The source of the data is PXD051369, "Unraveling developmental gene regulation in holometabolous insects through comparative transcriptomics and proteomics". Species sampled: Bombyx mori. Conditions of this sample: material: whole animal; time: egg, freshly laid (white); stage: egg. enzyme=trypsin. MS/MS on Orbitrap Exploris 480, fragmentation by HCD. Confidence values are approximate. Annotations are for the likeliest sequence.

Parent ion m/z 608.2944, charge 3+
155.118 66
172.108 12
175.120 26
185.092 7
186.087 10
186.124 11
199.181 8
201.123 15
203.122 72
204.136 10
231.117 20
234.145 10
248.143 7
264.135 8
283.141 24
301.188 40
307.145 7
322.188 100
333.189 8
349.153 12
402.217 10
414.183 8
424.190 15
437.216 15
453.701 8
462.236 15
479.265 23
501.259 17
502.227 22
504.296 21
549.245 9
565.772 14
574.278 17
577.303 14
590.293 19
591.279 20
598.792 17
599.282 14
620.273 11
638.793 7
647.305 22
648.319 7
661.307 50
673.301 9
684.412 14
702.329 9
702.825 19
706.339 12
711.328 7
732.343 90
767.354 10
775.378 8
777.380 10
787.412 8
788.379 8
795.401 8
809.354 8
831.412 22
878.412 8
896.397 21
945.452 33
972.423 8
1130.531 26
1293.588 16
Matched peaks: 322.19 -> y2+ | 732.34 -> y6+ | 661.31 -> y5+ | 945.45 -> y8+ | 1130.53 -> y10+ | 175.12 -> y1+ | 831.41 -> y7+ | 647.31 -> y11++ | 702.83 -> y12-NH3++ | 574.28 -> y4+ | 1293.59 -> y11+ | 437.22 -> y3+ | 565.77 -> y10++ | 349.15 -> internal QYG | 186.09 -> internal GQ | 402.22 -> b3+ | 702.33 -> y12-H2O++ | 775.38 -> y13++ | 878.41 -> b7+ | 711.33 -> y12++ | 638.79 -> y11-NH3++
Proposed peptide: [Carbamyl]-VMKQYGQNVASHDFR (85%); or something else (15%)
Modifications: carbamylation on the N-terminus
Theoretical neutral mass: 1821.8581 Da
Matched intensity: 43%
Bonds covered: 12 of 14
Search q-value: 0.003
Observed mass: 1821.861 Da
Order not shown by the fragments: V1-M2, G6-Q7